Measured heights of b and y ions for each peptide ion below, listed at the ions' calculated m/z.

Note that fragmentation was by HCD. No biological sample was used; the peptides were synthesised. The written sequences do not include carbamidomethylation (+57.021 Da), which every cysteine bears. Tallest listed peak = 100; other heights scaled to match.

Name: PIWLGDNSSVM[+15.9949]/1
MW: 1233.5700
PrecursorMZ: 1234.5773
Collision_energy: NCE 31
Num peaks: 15
166.053 17 y1
211.144 36 b2
265.122 20 y2
352.154 7 y3
397.223 100 b3
439.186 7 y4
510.307 42 b4
567.329 15 b5
682.356 43 b6
725.277 18 y7
796.399 16 b7
838.361 13 y8
883.431 21 b8
970.463 12 b9
1024.440 14 y9

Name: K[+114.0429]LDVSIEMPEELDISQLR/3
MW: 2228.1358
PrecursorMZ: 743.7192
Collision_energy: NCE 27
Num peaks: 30
175.119 5 y1
288.203 5 y2
356.229 3 b2
416.262 8 y3
422.748 2 y7²⁺
450.245 7 b7²⁺
471.256 3 b3
503.294 31 y4
564.292 2 b9²⁺
570.325 10 b4
600.317 100 y10²⁺
616.378 22 y5
628.813 2 b10²⁺
657.357 10 b5
665.837 16 y11²⁺
693.334 3 b11²⁺
731.405 44 y6
770.441 19 b6
807.390 1 b13²⁺
830.417 1 y14²⁺
844.489 26 y7
899.483 51 b7
973.531 23 y8
1030.524 53 b8
1102.574 14 y9
1199.627 55 y10
1256.619 2 b10
1330.667 4 y11
1385.662 4 b11
1613.773 2 b13

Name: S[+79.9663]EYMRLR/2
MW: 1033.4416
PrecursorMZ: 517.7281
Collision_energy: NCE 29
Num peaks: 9
175.119 36 y1
288.176 6 y4²⁺
288.203 20 y2
369.708 84 y5²⁺
434.229 100 y6²⁺
444.304 2 y3
575.345 4 y4
738.408 3 y5
860.337 3 b6

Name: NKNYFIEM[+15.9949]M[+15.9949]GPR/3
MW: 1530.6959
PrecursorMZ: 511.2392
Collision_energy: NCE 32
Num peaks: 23
165.100 1 y3²⁺
175.119 16 y1
238.618 4 y4²⁺
243.145 27 b2
272.172 23 y2
312.136 11 y5²⁺
329.193 72 y3
334.164 5 b5²⁺
357.188 15 b3
376.657 7 y6²⁺
433.199 8 y7²⁺
455.227 7 b7²⁺
476.229 51 y4
506.733 3 y8²⁺
520.251 81 b4
602.262 5 b9²⁺
623.264 59 y5
667.320 100 b5
752.307 93 y6
780.404 15 b6
865.391 23 y7
909.446 5 b7
1012.459 3 y8

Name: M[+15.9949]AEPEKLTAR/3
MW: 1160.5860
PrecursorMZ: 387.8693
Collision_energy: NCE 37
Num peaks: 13
175.119 65 y1
219.080 9 b2
230.648 1 y4²⁺
246.156 25 y2
294.695 3 y5²⁺
347.204 100 y3
348.122 6 b3
359.216 1 y6²⁺
407.743 11 y7²⁺
460.288 87 y4
588.383 36 y5
717.425 26 y6
814.478 11 y7

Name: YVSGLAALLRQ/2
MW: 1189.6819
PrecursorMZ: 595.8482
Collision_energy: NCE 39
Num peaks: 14
147.076 5 y1
263.139 17 b2
303.178 6 y2
350.171 2 b3
407.193 1 b4
416.262 7 y3
514.317 1 y10²⁺
529.346 12 y4
600.383 23 y5
671.420 42 y6
784.504 7 y7
841.525 20 y8
928.557 100 y9
1027.626 6 y10

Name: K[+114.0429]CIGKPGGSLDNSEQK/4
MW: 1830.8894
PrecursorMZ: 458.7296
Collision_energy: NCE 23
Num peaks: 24
147.113 13 y1
246.127 10 y4²⁺
275.171 6 y2
303.148 8 y5²⁺
351.192 4 b5²⁺
360.662 4 y6²⁺
403.176 20 b2
404.214 12 y3
409.877 4 b11³⁺
456.740 9 b8²⁺
491.246 70 y4
500.256 100 b9²⁺
516.260 16 b3
556.798 29 b10²⁺
566.267 5 y11²⁺
573.281 27 b4
605.289 32 y5
614.311 67 b11²⁺
658.826 16 y13²⁺
671.333 20 b12²⁺
701.376 5 b5
714.849 5 b13²⁺
715.368 15 y14²⁺
720.316 34 y6

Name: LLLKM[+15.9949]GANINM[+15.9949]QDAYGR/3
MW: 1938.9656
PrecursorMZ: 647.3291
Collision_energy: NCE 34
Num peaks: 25
175.119 20 y1
227.175 81 b2
232.140 40 y2
340.259 10 b3
355.167 2 y6²⁺
395.204 39 y3
428.685 10 y7²⁺
429.249 9 b8²⁺
466.241 100 y4
468.354 6 b4
485.706 6 y8²⁺
485.791 6 b9²⁺
581.268 92 y5
672.411 4 b6
709.326 71 y6
743.448 12 b7
800.864 4 y14²⁺
856.362 29 y7
857.491 41 b8
970.405 34 y8
970.575 7 b9
1083.489 3 y9
1084.618 2 b10
1197.532 3 y10
1325.590 3 y12

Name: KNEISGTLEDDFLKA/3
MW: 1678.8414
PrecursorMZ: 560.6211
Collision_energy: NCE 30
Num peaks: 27
218.150 73 y2
286.656 3 b5²⁺
331.234 24 y3
354.682 2 y6²⁺
365.690 11 b7²⁺
372.188 8 b3
419.203 2 y7²⁺
422.232 2 b8²⁺
475.745 12 y8²⁺
478.302 18 y4
485.272 23 b4
486.753 2 b9²⁺
572.304 14 b5
593.329 22 y5
601.780 3 b11²⁺
629.325 30 b6
708.356 80 y6
730.373 93 b7
837.399 100 y7
843.457 31 b8
950.483 20 y8
972.500 1 b9
1051.531 2 y9
1087.527 1 b10
1108.552 2 y10
1202.554 6 b11
1349.622 3 b12

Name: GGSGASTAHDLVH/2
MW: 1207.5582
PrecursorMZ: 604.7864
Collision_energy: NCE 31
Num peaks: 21
156.077 100 y1
202.082 3 b3
255.145 6 y2
259.104 5 b4
330.141 9 b5
368.229 6 y3
396.704 4 y7²⁺
475.738 7 y9²⁺
483.256 8 y4
504.249 17 y10²⁺
547.765 24 y11²⁺
576.276 3 y12²⁺
620.315 18 y5
691.352 15 y6
726.317 5 b9
792.400 16 y7
879.432 26 y8
950.469 7 y9
954.428 14 b11
1007.490 3 y10
1053.496 32 b12

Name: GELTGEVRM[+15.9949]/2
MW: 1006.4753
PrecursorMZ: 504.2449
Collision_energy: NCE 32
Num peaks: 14
166.053 10 y1
187.071 57 b2
300.155 17 b3
322.154 9 y2
354.671 6 y6²⁺
401.203 12 b4
411.213 4 y7²⁺
421.223 26 y3
458.225 1 b5
550.265 13 y4
607.287 97 y5
708.334 100 y6
821.419 24 y7
842.437 2 b8